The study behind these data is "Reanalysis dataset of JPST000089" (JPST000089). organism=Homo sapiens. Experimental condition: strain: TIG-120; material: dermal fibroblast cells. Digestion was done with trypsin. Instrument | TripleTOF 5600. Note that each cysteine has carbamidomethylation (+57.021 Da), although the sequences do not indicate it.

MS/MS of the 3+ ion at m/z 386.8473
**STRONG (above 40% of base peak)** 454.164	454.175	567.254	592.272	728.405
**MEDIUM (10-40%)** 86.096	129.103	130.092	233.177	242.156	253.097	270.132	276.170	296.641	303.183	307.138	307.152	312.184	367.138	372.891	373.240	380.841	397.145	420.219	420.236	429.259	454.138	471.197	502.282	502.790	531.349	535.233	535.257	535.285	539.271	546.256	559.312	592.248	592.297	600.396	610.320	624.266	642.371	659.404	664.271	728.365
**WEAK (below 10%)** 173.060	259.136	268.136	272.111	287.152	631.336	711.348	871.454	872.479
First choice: DHSGGIGDICK (secure, 99%)
Mods: only the fixed ones | Mass error: +5.6 ppm | Share of listed intensity explained: 34% | Backbone bonds with an ion: 7 of 10 | Source protein: Endoribonuclease LACTB2 (LACTB2, Q53H82) | Protein positions: 81-91 | Species: Homo sapiens | Neutral mass: 1157.520 Da | Order taken from the database: D1-H2, S3-G4, C10-K11
Fragment matches:
mz,ion
307.138,y2
420.236,y3
535.257,y4
268.136,y4^2+
592.272,y5
296.641,y5^2+
253.097,b2
397.145,b4
454.164,b5
567.254,b6
624.266,b7
129.103,y1-H2O
380.841,prec-H2O^3+
86.096,immonium L/I